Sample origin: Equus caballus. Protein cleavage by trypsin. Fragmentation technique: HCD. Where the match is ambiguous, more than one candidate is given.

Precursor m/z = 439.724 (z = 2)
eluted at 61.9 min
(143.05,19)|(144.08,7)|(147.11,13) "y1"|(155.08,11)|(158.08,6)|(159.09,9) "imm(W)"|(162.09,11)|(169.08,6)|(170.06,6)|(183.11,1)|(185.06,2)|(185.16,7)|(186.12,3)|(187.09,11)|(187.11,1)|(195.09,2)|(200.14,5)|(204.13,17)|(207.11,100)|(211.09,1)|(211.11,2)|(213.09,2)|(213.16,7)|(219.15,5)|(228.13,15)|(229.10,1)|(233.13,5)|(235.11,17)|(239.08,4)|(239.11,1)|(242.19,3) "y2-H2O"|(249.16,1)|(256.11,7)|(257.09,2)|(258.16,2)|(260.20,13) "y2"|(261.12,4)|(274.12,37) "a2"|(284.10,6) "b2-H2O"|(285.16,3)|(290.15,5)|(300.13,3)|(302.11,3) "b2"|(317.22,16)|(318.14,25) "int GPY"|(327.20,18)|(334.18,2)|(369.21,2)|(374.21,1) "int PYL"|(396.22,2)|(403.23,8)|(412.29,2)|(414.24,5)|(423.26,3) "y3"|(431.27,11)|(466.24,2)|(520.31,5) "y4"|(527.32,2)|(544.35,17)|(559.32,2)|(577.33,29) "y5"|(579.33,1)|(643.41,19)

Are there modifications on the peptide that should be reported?
No, none.

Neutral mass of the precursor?
It is 877.433 Da, since (m/z − 1.00728) × 2 gives that value.

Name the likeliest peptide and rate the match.
DWGPYLK (very strong, 98%)
Looks chimeric with: SFVLNLGK/2 at m/z 439.26, with y2 204.13, b2 235.11, y3 317.22, b3 334.18, y5 544.35, y6 643.41